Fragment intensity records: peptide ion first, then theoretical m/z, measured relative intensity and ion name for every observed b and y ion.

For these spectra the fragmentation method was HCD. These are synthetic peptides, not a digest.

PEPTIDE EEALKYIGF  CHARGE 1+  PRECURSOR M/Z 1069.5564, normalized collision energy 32
259.09 300 [b2];
330.13 999 [b3];
443.21 310 [b4];
571.31 100 [b5];
627.35 200 [y5];
734.37 839 [b6];
740.43 30 [y6];
811.47 40 [y7];
847.46 210 [b7];
904.48 50 [b8]

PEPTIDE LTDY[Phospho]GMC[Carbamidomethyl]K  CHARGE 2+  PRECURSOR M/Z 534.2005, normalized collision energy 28
147.11 170 [y1];
215.14 210 [b2];
307.14 160 [y2];
427.13 30 [y6++];
438.18 40 [y3];
477.66 230 [y7++];
495.21 160 [y4];
738.24 270 [y5];
853.26 999 [y6];
954.31 829 [y7]

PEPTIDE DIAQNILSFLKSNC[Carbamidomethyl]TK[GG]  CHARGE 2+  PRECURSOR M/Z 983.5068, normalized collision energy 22
229.12 140 [b2];
261.16 460 [y1];
300.16 100 [b3];
362.20 270 [y2];
428.21 120 [b4];
522.23 140 [y3];
542.26 280 [b5];
636.28 140 [y4];
655.34 739 [b6];
656.34 160 [y10++];
723.31 430 [y5];
768.43 410 [b7];
833.93 320 [y13++];
851.40 769 [y6];
855.46 150 [b8];
869.45 659 [y14++];
925.99 140 [y15++];
964.49 480 [y7];
1002.53 260 [b9];
1111.56 529 [y8];
1115.61 290 [b10];
1198.59 999 [y9];
1311.67 979 [y10];
1330.74 190 [b12];
1424.76 200 [y11];
1444.78 130 [b13];
1538.80 190 [y12];
1604.81 250 [b14];
1705.86 220 [b15]

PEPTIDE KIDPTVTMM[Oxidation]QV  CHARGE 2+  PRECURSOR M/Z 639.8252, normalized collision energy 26
118.09 233 [y1];
242.19 100 [b2];
246.14 400 [y2];
357.21 466 [b3];
393.18 466 [y3];
443.74 67 [b8++];
517.26 233 [b9++];
555.31 133 [b5];
581.29 166 [b10++];
625.27 366 [y5];
654.38 999 [b6];
755.43 366 [b7];
825.38 33 [y7];
886.47 666 [b8];
922.44 200 [y8];
1033.51 500 [b9];
1161.56 500 [b10]